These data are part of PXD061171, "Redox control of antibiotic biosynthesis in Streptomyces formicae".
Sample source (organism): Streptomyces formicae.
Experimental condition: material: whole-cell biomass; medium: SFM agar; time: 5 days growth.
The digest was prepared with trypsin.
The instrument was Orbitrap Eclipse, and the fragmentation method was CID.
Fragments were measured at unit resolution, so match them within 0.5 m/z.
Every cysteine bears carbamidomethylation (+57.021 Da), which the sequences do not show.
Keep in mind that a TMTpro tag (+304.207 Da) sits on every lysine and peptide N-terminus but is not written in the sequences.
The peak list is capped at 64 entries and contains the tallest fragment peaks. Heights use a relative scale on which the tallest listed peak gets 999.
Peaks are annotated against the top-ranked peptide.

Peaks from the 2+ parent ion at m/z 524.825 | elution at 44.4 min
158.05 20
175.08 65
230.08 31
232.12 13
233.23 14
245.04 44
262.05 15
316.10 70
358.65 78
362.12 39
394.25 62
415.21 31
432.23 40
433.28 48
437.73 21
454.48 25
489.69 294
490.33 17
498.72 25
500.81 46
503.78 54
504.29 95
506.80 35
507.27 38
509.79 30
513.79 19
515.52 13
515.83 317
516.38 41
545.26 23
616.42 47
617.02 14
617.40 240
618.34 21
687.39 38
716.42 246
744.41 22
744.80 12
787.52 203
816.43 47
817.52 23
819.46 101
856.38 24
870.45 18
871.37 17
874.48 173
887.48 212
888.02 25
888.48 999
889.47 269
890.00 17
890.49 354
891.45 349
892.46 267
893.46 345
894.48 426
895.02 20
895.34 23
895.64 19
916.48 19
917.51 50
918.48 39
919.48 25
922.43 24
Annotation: y1 (175.08), y4 (432.23), y5 (545.26), y6 (616.42), y7 (687.39), b1 (362.12), b2 (433.28), b3 (504.29), b4 (617.40), b5 (716.42), b6 (787.52), b7 (874.48), y1-NH3 (158.05), y2-NH3 (245.04), y3-NH3 (316.10), parent-H2O²⁺ (515.83), b4 iso1 (618.34)
Interpretation: GAAIVASR - high, 99%
Chemical formula: C39[13C]7H82N12[15N]2O13
Share of listed intensity explained: 27%
Bond coverage: 7 of 7
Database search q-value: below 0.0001
From protein: Trehalose synthase (KY5_0700, A0A291Q2I5)
Order taken from the database: none